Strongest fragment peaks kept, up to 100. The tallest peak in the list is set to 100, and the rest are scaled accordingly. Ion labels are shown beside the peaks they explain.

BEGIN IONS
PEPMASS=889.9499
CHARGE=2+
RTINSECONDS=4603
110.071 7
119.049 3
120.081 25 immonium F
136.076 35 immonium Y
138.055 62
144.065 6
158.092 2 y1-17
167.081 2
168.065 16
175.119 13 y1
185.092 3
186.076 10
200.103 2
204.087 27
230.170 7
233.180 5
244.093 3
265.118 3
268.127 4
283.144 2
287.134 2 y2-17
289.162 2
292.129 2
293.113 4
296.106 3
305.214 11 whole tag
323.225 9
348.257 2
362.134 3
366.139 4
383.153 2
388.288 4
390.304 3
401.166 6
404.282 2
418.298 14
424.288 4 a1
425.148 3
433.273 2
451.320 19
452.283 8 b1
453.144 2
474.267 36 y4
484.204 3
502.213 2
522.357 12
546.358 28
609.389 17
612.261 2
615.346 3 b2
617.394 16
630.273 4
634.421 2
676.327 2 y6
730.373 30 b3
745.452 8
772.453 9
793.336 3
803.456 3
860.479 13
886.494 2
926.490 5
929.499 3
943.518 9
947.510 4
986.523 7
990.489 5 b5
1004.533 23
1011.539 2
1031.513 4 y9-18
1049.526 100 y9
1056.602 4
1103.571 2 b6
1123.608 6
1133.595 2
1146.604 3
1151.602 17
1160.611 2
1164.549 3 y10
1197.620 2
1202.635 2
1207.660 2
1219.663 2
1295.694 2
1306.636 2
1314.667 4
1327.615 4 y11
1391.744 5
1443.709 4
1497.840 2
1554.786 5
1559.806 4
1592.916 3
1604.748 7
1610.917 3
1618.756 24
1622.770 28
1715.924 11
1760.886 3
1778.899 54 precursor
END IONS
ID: (+304.21)-FYDPYLSDGIER
Estimated confidence: 99%
Modified residues: a TMTpro tag on the N-terminus
Chemical formula: C76[13C]7H120N16[15N]2O25
Calculated mass: 1777.8848 Da
Precursor mass error: +0.3 ppm
Bond coverage: 7 of 11
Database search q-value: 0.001
Source protein: C-terminal-binding protein 1 (Ctbp1, Q9Z2F5)
Taxon: Rattus norvegicus
Peptide ends: one end was not made by the enzyme
Residues the ladder does not order: P4-Y5, S7-D8, G9-E11

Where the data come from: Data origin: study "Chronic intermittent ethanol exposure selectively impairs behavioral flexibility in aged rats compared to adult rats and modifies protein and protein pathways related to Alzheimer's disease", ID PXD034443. The biological source of the sample is Rattus norvegicus. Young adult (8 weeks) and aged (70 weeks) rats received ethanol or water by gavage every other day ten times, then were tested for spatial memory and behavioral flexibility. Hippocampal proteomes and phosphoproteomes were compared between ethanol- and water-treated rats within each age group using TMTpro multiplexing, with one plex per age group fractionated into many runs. Recorded for this sample: material: hippocampus; time: young adult (8 weeks old at start); tmt mix: ethanol gavage and water gavage rats; fraction: 21. Proteins were cut into peptides with trypsin. Acquisition instrument: Q Exactive HF.